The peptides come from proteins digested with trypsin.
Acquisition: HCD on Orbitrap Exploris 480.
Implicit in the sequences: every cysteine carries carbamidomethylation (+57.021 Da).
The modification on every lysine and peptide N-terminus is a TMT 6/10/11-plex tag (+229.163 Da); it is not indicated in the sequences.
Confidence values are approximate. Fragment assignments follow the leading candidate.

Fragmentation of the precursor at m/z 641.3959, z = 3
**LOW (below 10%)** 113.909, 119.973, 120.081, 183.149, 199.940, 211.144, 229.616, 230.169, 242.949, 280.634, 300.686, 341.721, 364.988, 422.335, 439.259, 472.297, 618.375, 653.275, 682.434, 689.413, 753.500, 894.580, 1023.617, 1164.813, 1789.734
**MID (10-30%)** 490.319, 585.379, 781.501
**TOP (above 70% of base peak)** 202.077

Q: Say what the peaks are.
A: whole tag at 230.169, b2 at 472.297, y3 at 490.319, b3 at 585.379, y4 at 618.375, b4 at 682.434, y5 at 689.413, b5 at 781.501, b6 at 894.580, b7 at 1023.617

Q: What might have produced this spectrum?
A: ELLPVLEPIAQGGK
Chance of being right: 0.99

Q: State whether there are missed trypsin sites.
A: No site was missed.